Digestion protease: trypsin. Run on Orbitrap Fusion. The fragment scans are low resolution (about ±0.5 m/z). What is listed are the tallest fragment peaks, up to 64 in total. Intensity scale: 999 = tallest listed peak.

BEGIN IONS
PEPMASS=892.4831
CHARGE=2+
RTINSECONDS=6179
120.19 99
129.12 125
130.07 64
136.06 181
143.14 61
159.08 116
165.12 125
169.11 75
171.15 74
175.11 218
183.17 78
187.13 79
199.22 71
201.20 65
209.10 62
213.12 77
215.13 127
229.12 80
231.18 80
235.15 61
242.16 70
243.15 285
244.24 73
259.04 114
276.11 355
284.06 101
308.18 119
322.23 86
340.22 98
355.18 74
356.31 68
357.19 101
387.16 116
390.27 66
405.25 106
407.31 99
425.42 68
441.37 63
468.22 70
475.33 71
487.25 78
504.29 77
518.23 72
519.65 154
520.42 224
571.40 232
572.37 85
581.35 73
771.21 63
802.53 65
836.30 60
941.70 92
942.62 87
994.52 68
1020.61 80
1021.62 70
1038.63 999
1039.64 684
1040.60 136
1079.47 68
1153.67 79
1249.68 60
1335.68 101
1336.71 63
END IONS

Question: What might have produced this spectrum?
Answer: IEFQLDPPTGDIGLLR (prob. 99%)

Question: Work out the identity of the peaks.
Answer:
imm F 120.19
y1 175.11
a2 215.13
b2 243.15
b3 390.27
y4-NH3 441.37
b4 518.23
y5 571.40
y5 13C 572.37
y9 941.70
y10-H2O 1020.61
y10 1038.63
y10 13C 1039.64
y11 1153.67
y12-NH3 1249.68

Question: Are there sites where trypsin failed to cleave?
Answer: None present.